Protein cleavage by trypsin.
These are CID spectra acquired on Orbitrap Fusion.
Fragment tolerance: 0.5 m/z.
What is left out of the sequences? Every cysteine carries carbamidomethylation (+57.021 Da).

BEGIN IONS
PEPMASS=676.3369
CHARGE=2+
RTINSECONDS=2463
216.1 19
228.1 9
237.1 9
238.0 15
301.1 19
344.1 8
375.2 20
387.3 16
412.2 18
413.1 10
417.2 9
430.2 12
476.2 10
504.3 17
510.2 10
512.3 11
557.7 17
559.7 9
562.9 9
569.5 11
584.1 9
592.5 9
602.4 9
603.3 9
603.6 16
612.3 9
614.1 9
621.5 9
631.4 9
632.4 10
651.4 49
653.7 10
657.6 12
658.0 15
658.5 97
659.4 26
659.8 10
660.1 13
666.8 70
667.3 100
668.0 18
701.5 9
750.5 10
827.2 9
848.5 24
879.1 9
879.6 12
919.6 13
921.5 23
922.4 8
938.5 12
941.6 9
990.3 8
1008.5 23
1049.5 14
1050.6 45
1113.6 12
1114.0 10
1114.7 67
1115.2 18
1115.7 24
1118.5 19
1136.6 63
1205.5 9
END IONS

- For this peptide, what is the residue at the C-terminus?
  K, that is, lysine.

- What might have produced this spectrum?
  SKQEEVFEVEK - 99%

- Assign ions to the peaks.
  216.1 is b2 | 344.1 is b3 | 375.2 is y3 | 504.3 is y4 | 602.4 is b5 | 651.4 is y5 | 667.3 is p-H2O²⁺ | 750.5 is y6 | 848.5 is b7 | 879.6 is y7 | 1008.5 is y8 | 1136.6 is y9 | 1205.5 is b10

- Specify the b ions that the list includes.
  b2, b3, b5, b7 and b10.

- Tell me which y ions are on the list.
  y3, y4, y5, y6, y7, y8 and y9.